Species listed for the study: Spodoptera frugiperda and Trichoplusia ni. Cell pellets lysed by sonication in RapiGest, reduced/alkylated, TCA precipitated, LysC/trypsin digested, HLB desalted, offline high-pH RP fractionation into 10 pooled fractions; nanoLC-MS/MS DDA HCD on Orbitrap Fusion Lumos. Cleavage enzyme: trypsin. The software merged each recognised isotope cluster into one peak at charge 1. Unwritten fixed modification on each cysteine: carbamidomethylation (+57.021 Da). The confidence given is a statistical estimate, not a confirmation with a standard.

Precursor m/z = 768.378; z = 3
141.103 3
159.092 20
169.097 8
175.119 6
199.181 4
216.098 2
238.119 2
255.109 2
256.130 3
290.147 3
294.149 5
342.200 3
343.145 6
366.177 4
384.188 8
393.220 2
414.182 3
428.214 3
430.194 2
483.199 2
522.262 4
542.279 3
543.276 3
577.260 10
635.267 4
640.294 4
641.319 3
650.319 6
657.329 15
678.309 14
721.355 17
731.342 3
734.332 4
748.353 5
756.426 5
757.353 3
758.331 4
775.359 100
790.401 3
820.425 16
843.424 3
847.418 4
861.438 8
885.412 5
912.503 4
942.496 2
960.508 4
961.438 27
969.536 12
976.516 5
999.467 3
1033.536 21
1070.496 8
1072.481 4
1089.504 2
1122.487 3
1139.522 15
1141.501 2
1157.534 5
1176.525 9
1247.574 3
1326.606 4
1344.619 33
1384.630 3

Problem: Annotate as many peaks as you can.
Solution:
294.149 y2 +M(ox)K
393.220 y3 +V
522.262 y4 +E
650.319 y5 +Q
721.355 y6 +A
820.425 y7 +V
976.516 y9 +GV
1033.536 y10 +G
430.194 b5
543.276 b6 +L
657.329 b7 +N
885.412 b9 +PM
999.467 b10 +N
1070.496 b11 +A
1157.534 b12 +S
756.426 y7-CH4SO
969.536 y10-CH4SO
169.097 b2-H2O
640.294 b7-NH3
1139.522 b12-H2O
216.098 int. SAG
343.145 int. NPM
414.182 int. PMNA
428.214 int. VAQE

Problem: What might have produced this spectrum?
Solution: VSAGDLNPMNASIGGVVAQEVM(ox)K
Chance of being right: 90%

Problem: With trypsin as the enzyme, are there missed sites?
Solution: No missed sites.

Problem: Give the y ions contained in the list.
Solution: y2, y3, y4, y5, y6, y7, y9 and y10.